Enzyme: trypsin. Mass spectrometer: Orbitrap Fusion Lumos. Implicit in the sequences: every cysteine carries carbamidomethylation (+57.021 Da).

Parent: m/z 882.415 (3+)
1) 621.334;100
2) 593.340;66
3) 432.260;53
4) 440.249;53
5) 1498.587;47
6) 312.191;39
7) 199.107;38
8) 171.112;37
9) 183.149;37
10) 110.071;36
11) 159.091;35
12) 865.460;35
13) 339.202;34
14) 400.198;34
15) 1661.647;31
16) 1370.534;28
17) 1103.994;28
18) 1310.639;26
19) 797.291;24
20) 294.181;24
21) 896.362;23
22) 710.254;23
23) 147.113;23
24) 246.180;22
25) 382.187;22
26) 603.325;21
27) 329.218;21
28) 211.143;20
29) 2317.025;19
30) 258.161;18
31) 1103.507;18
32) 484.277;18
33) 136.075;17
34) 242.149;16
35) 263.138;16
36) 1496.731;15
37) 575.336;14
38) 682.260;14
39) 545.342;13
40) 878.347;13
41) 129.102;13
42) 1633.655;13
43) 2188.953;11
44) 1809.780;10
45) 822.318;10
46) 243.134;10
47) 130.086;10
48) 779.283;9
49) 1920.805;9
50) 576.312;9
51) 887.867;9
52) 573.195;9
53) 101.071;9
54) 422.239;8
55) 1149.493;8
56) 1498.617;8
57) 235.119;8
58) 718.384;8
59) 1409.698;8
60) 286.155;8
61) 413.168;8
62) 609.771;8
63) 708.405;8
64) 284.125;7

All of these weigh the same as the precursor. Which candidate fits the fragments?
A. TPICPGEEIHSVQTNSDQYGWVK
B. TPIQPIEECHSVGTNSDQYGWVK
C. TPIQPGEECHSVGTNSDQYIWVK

TPIQPGEECHSVGTNSDQYIWVK, option C. Compare the matched b and y ions: 5 for A, 7 for B and 13 for C.

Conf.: firm
Peak assignments:
147.113	y1
246.180	y2
432.260	y3
545.342	y4
708.405	y5
1310.639	y11
1409.698	y12
1496.731	y13
199.107	b2
312.191	b3
440.249	b4
1149.493	b10
1809.780	b17
129.102	y1-H2O
130.086	y1-NH3
2188.953	y19-NH3
2317.025	y20-NH3
294.181	b3-H2O
422.239	b4-H2O
576.312	b6-H2O
1920.805	b18-NH3
171.112	a2
183.149	int(PI-CO)
211.143	int(PI)
242.149	int(IQ)
258.161	int(WV-CO)
284.125	int(PGE)
286.155	int(WV)
339.202	int(PIQ)
413.168	int(PGEE)
573.195	int(PGEEC)
710.254	int(PGEECH)
101.071	immonium Q
110.071	immonium H
136.075	immonium Y
159.091	immonium W